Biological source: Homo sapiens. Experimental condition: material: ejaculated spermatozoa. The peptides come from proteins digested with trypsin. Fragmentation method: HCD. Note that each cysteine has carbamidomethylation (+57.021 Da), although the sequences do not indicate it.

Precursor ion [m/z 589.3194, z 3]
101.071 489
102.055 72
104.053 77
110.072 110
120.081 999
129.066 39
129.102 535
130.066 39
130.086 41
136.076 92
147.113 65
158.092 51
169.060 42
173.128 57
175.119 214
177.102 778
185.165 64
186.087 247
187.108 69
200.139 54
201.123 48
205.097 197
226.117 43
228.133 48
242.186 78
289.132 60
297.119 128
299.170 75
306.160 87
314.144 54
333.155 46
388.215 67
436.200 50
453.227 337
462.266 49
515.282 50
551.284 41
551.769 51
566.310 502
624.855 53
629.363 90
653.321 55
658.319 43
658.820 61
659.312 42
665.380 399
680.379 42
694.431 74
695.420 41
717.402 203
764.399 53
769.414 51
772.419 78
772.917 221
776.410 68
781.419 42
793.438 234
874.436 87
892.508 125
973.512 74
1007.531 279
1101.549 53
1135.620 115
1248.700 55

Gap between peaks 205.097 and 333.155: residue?
The spacing comes out at 128.058. That corresponds to glutamine (Q), residue mass 128.059.

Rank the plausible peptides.
GFQGQLKDVQVLFMR (very high)

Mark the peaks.
101.071 Imm-Q, 104.053 Imm-M, 120.081 Imm-F, 158.092 y1-NH3, 175.119 y1, 177.102 a2, 186.087 int QG, 200.139 int VQ-CO, 205.097 b2, 228.133 int VQ, 242.186 int LK, 289.132 y2-NH3, 299.170 int GQL, 306.160 y2, 314.144 int QGQ, 333.155 b3, 436.200 y3-NH3, 453.227 y3, 551.284 b10^2, 566.310 y4, 624.855 y10^2, 665.380 y5, 680.379 y11-NH3^2, 717.402 y12^2, 772.419 y13-H2O^2, 772.917 y13-NH3^2, 776.410 y6-NH3, 781.419 y13^2, 793.438 y6, 874.436 b8, 892.508 y7, 973.512 b9, 1007.531 y8, 1101.549 b10, 1135.620 y9, 1248.700 y10